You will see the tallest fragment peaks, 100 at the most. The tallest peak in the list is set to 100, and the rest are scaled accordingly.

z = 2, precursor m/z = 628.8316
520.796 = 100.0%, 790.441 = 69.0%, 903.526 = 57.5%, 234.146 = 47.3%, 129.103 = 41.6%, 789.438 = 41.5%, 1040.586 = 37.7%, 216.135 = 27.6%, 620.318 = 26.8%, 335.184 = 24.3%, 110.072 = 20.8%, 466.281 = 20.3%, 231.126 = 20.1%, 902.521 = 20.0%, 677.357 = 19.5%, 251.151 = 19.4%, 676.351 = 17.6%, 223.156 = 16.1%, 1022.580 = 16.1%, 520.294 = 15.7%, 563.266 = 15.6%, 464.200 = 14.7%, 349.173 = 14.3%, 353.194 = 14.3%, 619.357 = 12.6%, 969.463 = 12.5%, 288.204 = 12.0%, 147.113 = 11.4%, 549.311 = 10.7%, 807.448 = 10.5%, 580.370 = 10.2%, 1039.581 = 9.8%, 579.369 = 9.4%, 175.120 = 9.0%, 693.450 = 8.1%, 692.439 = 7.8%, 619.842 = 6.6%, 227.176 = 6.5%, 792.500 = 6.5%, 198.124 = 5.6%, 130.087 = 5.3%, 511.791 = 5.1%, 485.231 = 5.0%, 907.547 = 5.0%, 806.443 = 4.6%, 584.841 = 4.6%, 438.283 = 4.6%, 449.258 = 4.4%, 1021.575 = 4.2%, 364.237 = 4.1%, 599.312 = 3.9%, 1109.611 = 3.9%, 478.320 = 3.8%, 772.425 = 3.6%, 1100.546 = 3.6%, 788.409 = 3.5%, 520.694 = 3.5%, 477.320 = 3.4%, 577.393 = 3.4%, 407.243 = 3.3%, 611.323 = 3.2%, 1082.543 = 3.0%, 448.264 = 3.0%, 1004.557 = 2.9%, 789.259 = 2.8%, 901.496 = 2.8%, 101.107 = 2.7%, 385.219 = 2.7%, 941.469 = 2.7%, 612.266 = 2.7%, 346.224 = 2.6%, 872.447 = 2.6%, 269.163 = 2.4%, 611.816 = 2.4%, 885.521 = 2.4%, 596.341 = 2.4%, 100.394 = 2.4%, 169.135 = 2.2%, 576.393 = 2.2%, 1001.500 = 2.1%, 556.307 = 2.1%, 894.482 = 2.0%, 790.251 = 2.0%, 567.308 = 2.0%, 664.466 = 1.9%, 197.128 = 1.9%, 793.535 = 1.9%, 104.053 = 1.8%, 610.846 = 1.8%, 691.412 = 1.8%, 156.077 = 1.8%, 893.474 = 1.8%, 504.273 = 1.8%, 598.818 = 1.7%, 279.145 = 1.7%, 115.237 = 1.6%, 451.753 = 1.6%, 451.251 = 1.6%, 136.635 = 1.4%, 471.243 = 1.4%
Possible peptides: {"RVEGHNFEIR": 0.80}
Assigned peaks: {"110.072": "immonium H", "175.120": "y1", "288.204": "y2", "385.219": "b3", "485.231": "b8^2+", "620.318": "parent-NH3^2+", "872.447": "y7", "941.469": "a8", "969.463": "b8", "1082.543": "b9", "1100.546": "y9"}
Looks chimeric with: SKHILIVDDSK (2+), giving y1 147.113, b2 216.135, y2 234.146, y3 349.173, b3 353.194, y4 464.200, b4 466.281, y5 563.266, y6 676.351, y7 789.438, y8 902.521, b9 1021.575, y9 1039.581

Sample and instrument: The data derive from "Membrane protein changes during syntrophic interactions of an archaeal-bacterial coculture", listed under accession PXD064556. Organisms in this study: Nitratidesulfovibrio vulgaris str. Hildenborough and Methanococcus maripaludis S2. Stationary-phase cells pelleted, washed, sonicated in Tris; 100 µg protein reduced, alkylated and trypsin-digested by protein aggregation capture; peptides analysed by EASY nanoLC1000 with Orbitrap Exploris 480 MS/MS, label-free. The sample: material: whole cells; medium: CCMA medium, anaerobic, 37 °C; time: stationary phase. The digesting enzyme was trypsin. Spectra were acquired by HCD fragmentation; the instrument was Orbitrap Exploris 480.